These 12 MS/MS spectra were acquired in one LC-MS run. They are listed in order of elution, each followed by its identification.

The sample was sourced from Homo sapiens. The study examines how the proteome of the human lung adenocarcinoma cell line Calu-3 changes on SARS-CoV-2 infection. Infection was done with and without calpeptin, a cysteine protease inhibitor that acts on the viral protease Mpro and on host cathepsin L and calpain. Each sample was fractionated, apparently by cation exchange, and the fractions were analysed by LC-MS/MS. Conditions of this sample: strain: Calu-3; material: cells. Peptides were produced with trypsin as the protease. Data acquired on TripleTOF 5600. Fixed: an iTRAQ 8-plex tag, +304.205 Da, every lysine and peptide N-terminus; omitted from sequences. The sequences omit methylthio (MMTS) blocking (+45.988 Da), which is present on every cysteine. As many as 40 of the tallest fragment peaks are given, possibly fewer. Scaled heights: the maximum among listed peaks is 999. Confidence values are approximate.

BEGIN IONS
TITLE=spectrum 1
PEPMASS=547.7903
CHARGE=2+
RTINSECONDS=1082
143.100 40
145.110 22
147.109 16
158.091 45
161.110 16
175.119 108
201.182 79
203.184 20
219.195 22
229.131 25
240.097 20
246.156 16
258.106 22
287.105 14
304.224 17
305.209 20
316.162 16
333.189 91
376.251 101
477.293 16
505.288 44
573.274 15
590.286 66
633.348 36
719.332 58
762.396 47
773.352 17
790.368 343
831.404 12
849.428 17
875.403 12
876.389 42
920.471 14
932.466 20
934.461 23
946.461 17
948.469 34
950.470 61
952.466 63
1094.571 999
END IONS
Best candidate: AEQESAR, 99%
Error: -0.9 ppm | Intensity explained: 64%
Identified fragments: 158.09: y1-NH3+ | 175.12: y1+ | 229.13: y2-NH3+ | 246.16: y2+ | 316.16: y3-NH3+ | 333.19: y3+ | 376.25: b1+ | 477.29: a2+ | 505.29: b2+ | 590.29: y5+ | 633.35: b3+ | 719.33: y6+ | 762.40: b4+ | 831.40: b5-H2O+ | 849.43: b5+ | 920.47: b6+ | 1094.57: p+

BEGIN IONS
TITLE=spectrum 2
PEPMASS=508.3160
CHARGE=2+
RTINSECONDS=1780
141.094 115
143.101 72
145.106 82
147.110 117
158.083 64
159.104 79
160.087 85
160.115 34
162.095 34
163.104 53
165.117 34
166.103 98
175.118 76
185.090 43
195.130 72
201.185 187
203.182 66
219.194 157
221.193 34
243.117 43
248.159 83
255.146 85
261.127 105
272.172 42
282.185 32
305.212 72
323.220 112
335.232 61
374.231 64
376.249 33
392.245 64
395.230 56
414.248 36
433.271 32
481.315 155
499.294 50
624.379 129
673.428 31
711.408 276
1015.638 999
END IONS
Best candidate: SPLAAPR, 90%
Error: +4.5 ppm | Intensity explained: 13%
Identified fragments: 175.12: y1+ | 255.15: y2-NH3+ | 272.17: y2+ | 305.21: intact tag | 392.25: b1+ | 414.25: y4+ | 624.38: y6+ | 673.43: b4+

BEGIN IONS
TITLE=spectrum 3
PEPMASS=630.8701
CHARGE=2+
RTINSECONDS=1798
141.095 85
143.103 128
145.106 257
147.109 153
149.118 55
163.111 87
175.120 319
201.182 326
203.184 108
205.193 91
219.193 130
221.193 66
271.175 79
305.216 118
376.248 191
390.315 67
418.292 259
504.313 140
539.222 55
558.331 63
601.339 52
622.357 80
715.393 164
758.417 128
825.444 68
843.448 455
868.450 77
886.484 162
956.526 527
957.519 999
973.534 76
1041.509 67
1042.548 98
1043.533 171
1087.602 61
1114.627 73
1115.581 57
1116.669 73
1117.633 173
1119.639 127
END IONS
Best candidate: IQNGAQGIR, 99%
Error: +0.3 ppm | Intensity explained: 31%
Identified fragments: 175.12: y1+ | 271.18: y2-NH3+ | 418.29: b1+ | 601.34: y6+ | 622.36: p-NH3++ | 715.39: y7+ | 843.45: y8+ | 956.53: b7-NH3+ | 973.53: b7+

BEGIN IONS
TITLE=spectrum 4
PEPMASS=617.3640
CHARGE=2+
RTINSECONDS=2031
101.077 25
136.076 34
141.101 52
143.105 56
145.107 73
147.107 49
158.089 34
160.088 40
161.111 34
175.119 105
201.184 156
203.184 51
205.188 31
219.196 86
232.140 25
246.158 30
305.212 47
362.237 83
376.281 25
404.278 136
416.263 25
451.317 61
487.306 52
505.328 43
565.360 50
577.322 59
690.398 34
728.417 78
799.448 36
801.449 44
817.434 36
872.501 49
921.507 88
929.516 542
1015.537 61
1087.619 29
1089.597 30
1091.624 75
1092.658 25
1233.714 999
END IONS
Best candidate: GASGIQGLAR, 90%
Error: -0.8 ppm | Intensity explained: 13%
Identified fragments: 175.12: y1+ | 246.16: y2+ | 305.21: intact tag | 362.24: b1+ | 416.26: y4+ | 577.32: b4+ | 690.40: b5+ | 801.45: y8+ | 872.50: y9+

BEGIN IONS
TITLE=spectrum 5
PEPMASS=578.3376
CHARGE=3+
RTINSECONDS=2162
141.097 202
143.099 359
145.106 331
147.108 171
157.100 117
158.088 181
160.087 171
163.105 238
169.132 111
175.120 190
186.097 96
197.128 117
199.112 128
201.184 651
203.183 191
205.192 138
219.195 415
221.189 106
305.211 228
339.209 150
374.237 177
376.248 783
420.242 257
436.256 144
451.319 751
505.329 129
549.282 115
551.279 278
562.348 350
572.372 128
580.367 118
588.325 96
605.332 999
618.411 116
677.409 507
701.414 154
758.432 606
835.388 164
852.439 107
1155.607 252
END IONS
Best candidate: APVEGIGQPEK, 99%
Error: -4.1 ppm | Intensity explained: 36%
Identified fragments: 305.21: intact tag | 339.21: y3++ | 376.25: b1+ | 451.32: y1+ | 562.35: y2-H2O+ | 572.37: b3+ | 580.37: y2+ | 677.41: y3+ | 701.41: b4+ | 758.43: b5+

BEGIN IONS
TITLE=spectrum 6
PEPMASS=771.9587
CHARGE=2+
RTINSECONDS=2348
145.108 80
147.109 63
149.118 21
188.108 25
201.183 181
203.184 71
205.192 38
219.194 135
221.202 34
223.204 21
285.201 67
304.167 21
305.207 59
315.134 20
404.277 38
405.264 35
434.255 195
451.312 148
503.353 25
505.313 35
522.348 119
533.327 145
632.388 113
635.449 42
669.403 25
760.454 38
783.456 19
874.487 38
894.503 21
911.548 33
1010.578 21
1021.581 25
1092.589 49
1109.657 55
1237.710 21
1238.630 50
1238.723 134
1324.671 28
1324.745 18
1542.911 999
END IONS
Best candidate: EVVQNFAK, 99%
Error: +0.1 ppm | Intensity explained: 30%
Identified fragments: 434.26: b1+ | 451.31: y1+ | 522.35: y2+ | 533.33: b2+ | 632.39: b3+ | 760.45: b4+ | 783.46: y4+ | 874.49: b5+ | 894.50: y5-NH3+ | 1010.58: y6+ | 1021.58: b6+ | 1092.59: b7+ | 1109.66: y7+

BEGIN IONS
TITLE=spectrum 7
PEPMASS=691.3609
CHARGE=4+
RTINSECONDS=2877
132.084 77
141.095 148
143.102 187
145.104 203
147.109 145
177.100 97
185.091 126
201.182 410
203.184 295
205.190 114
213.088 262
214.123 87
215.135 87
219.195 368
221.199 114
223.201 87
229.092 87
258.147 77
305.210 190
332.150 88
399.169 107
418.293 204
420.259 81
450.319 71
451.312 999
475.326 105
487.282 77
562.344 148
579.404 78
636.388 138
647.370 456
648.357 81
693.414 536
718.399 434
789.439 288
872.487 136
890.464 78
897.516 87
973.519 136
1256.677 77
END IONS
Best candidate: IGGDAATTVNNSTPDFGFGGQK, 90%
Error: +0.5 ppm | Intensity explained: 58%
Identified fragments: 185.09: int PD-CO | 213.09: int PD | 229.09: int NN | 305.21: intact tag | 418.29: b1+ | 451.31: y1+ | 475.33: b2+ | 562.34: y2-NH3+ | 636.39: y3+ | 647.37: b4+ | 693.41: y4+ | 718.40: b5+ | 789.44: b6+ | 872.49: b7-H2O+ | 897.52: y6+ | 973.52: b8-H2O+ | 1256.68: y9+

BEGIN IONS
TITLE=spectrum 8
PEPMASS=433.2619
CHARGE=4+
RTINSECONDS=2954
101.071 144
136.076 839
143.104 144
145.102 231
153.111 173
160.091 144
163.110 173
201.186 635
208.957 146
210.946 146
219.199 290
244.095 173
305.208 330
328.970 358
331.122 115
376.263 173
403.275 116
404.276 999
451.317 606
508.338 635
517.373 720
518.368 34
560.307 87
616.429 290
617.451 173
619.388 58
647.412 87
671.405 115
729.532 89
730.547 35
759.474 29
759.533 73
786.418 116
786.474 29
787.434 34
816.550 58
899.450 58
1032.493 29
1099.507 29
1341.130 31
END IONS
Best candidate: VLVLSQDYGK, 99%
Error: -2.9 ppm | Intensity explained: 54%
Identified fragments: 101.07: imm Q | 136.08: imm Y | 331.12: int SQD | 404.28: b1+ | 451.32: y1+ | 508.34: y2+ | 517.37: b2+ | 616.43: b3+ | 671.41: y3+ | 729.53: b4+ | 786.42: y4+ | 816.55: b5+

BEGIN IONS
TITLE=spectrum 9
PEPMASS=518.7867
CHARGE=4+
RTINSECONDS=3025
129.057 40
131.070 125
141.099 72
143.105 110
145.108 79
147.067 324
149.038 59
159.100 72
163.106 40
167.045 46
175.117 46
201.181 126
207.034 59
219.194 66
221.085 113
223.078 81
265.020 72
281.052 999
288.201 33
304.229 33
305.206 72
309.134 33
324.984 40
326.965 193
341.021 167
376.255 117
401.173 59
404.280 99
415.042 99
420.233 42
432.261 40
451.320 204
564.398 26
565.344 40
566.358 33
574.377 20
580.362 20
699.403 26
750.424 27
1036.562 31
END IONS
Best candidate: VNFPENGFLSPDK, 90%
Error: -1.1 ppm | Intensity explained: 10%
Identified fragments: 404.28: b1+ | 432.26: y5++ | 451.32: y1+ | 750.42: y4+ | 1036.56: p++

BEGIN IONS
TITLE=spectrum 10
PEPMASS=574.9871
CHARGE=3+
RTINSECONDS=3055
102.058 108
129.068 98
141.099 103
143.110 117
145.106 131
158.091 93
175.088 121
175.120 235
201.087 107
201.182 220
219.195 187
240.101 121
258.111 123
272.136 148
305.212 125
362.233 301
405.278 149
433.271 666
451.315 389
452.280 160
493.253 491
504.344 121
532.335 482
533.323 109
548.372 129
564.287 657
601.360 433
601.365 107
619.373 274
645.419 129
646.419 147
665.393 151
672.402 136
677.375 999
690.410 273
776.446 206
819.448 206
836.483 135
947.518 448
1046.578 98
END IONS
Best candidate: GAVSAEQVIAGFNR, 99%
Error: +1.6 ppm | Intensity explained: 73%
Identified fragments: 129.07: int AG | 158.09: y1-NH3+ | 175.12: y1+ | 201.09: int AE | 258.11: int EQ | 272.14: y2-NH3+ | 305.21: intact tag | 362.23: b1+ | 405.28: a2+ | 433.27: b2+ | 493.25: y4+ | 504.34: a3+ | 532.34: b3+ | 564.29: y5+ | 601.36: b4-H2O+ | 619.37: b4+ | 672.40: b5-H2O+ | 677.38: y6+ | 690.41: b5+ | 776.45: y7+ | 819.45: b6+ | 947.52: b7+ | 1046.58: b8+

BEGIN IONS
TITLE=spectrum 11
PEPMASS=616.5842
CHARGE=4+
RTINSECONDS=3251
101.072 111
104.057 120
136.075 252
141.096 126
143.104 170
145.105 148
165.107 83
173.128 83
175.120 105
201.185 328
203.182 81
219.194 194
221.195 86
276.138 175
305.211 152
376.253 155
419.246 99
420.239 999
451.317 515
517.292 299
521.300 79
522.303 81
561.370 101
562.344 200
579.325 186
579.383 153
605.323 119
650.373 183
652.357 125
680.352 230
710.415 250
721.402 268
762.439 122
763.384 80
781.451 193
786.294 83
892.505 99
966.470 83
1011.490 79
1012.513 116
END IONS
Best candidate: DPYTGQQISLFQAMQK, 99%
Error: -0.5 ppm | Intensity explained: 51%
Identified fragments: 101.07: imm Q | 136.08: imm Y | 305.21: intact tag | 420.24: b1+ | 451.32: y1+ | 517.29: b2+ | 562.34: y2-NH3+ | 579.38: y2+ | 652.36: a3+ | 680.35: b3+ | 710.42: y3+ | 763.38: b4-H2O+ | 781.45: y4+ | 966.47: b6+

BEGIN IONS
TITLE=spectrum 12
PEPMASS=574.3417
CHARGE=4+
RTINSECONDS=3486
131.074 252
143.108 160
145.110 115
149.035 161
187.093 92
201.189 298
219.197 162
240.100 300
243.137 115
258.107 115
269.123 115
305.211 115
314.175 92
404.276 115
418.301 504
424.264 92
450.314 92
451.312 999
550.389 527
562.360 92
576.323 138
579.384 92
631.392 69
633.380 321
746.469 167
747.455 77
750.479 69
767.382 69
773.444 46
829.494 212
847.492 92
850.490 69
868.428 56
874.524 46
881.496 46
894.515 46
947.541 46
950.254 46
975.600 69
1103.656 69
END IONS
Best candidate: ITNLTQQLEQASIVK, 90%
Error: -3.9 ppm | Intensity explained: 52%
Identified fragments: 240.10: int EQ-H2O | 258.11: int EQ | 305.21: intact tag | 418.30: b1+ | 451.31: y1+ | 550.39: y2+ | 633.38: b3+ | 746.47: b4+ | 829.49: b5-H2O+ | 1103.66: b7+